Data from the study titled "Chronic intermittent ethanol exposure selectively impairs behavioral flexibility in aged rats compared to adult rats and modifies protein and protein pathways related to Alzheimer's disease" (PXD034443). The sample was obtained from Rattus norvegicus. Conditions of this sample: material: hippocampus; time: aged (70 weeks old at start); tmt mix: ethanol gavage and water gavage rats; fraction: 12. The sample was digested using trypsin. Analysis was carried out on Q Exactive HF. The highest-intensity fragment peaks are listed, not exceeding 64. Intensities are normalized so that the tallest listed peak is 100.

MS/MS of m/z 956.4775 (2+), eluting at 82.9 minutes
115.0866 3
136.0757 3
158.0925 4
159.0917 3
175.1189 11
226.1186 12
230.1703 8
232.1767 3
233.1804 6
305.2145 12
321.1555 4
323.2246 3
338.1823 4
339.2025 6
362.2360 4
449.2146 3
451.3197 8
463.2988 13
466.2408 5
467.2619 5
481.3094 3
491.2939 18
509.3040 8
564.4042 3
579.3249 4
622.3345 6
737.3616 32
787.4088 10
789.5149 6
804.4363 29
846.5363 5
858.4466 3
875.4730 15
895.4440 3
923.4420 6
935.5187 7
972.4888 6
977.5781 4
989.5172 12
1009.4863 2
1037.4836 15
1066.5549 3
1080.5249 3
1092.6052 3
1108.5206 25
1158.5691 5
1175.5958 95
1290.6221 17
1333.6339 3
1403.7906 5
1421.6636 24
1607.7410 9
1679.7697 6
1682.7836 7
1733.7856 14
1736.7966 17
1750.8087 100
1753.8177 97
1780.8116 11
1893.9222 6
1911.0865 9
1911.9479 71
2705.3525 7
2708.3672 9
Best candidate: [+304.2071]-WMDWNAPQIQYR
Certainty: 99%
Mods: a TMTpro tag on the N-terminus
Monoisotopic mass: 1910.9422 Da
Annotated peaks: 175.1189: y1 | 338.1823: y2 | 466.2408: y3 | 579.3249: y4 | 804.4363: y6 | 875.4730: y7 | 989.5172: y8 | 1175.5958: y9 | 1290.6221: y10 | 1421.6636: y11 | 491.2939: b1 | 622.3345: b2 | 737.3616: b3 | 923.4420: b4 | 1037.4836: b5 | 1108.5206: b6 | 1333.6339: b8 | 158.0925: y1-NH3 | 321.1555: y2-NH3 | 449.2146: y3-NH3 | 787.4088: y6-NH3 | 858.4466: y7-NH3 | 972.4888: y8-NH3 | 1158.5691: y9-NH3 | 463.2988: a1 | 895.4440: a4 | 1009.4863: a5 | 1080.5249: a6 | 1911.9479: precursor | 226.1186: internal-PQ | 339.2025: internal-PQI | 467.2619: internal-PQIQ | 136.0757: immonium Y | 159.0917: immonium W | 305.2145: cleaved tag